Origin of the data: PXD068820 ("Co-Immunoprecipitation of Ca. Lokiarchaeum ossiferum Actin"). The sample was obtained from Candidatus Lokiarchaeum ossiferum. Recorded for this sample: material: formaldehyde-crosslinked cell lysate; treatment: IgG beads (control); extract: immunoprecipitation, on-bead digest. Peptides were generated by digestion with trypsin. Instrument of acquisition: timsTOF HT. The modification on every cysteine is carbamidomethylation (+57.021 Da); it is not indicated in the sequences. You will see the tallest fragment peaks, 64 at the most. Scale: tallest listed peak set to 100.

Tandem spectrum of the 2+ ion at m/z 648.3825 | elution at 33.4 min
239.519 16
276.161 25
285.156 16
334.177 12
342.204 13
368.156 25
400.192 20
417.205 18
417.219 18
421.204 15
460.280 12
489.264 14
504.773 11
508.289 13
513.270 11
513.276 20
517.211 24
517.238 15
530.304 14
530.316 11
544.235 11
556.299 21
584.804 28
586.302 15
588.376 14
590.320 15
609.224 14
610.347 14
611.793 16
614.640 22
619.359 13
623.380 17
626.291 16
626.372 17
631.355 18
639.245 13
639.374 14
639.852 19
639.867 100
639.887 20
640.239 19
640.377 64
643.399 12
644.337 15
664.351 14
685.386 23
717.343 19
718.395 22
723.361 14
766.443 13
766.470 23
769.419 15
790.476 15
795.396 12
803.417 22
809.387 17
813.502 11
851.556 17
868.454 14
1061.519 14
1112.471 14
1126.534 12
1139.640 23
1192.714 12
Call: RAGPTGLILGNAR
Confidence: fairly high
PTMs: none
Chemical formula: C55H98N20O16
Explained intensity: 26%
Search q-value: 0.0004
Protein match: L-erythro-3,5-diaminohexanoate dehydrogenase N-terminal domain-containing protein (NEF87_002591, A0ABY6HUP6)
Organism: Candidatus Lokiarchaeum
Observed mass: 1294.750 Da
Peak identities:
417.219: y(4)
530.304: y(5) +L
643.399: y(6) +I
813.502: y(8) +GL
1139.640: y(12)
766.470: b(8)
400.192: y(4)-NH3
513.276: y(5)-NH3
626.372: y(6)-NH3
460.280: b(10)-NH3++
639.374: precursor-H2O++
639.867: precursor-NH3++
285.156: internal-LGN